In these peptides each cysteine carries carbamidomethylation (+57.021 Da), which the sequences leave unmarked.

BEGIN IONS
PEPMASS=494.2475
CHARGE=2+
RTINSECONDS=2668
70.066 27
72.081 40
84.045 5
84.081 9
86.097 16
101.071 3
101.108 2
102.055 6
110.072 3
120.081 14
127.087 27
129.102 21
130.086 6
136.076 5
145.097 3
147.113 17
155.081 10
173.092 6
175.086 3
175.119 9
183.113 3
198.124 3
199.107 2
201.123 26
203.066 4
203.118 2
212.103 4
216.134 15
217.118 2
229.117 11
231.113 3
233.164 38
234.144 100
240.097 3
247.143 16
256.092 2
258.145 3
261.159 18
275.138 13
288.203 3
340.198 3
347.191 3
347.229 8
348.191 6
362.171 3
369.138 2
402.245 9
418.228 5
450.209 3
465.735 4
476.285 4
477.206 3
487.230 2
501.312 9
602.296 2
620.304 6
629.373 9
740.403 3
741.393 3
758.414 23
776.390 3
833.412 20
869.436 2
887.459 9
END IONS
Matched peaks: 70.066 = immonium P, 72.081 = immonium V, 84.045 = immonium E-H2O, 84.081 = immonium K-NH3, 101.108 = immonium K, 102.055 = immonium E, 127.087 = a2, 129.102 = y1-H2O, 130.086 = y1-NH3, 147.113 = y1, 155.081 = b2, 212.103 = b3, 258.145 = y2-H2O, 347.191 = y3, 418.228 = y4, 465.735 = y9 2+, 602.296 = y5-H2O, 620.304 = y5, 776.390 = y7, 833.412 = y8
Candidates:
1. GPGGVW[Oxidation]AAEK, 90%
Modifications: oxidation on W6
Theoretical neutral mass: 986.4821 Da
Share of listed intensity explained: 34%
Bonds covered: 7 of 9
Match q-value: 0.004
Stretches of unproven order: G4-V5, A8-E9

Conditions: Protease: trypsin. MS instrument: Q Exactive Plus.